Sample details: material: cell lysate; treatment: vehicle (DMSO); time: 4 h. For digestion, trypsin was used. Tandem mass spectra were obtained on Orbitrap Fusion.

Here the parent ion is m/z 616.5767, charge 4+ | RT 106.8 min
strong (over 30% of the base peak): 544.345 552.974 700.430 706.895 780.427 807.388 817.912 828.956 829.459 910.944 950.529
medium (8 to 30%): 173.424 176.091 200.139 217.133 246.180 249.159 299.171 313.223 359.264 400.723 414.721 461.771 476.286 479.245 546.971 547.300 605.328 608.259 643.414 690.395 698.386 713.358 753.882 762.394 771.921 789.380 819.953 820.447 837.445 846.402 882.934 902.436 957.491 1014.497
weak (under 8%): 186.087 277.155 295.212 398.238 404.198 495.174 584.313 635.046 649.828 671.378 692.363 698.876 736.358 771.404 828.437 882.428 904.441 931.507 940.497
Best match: AKIYESDPFARLDQEGVGQLVK
Conf.: confident, 99%
Precursor mass error: -1.2 ppm | Matched intensity: 75% | Bond coverage: 16 of 21 | Neutral mass: 2462.278 Da
Fragment annotation:
mz,ion
246.180,y2
359.264,y3
544.345,y5
643.414,y6
700.430,y7
671.378,y12^2+
706.895,y13^2+
780.427,y14^2+
828.956,y15^2+
552.974,y15^3+
200.139,b2
313.223,b3
476.286,b4
605.328,b5
692.363,b6
807.388,b7
404.198,b7^2+
904.441,b8
753.882,b13^2+
817.912,b14^2+
882.428,b15^2+
910.944,b16^2+
698.386,y13-17^2+
771.921,y14-17^2+
819.953,y15-18^2+
820.447,y15-17^2+
295.212,b3-18
789.380,b7-18
902.436,b16-17^2+
186.087,int(GQ)
249.159,int(IY-28)
277.155,int(IY)
299.171,int(GQL)
398.238,int(VGQL)
495.174,int(YESD)
829.459,y15^2+ isotope
882.934,b15^2+ isotope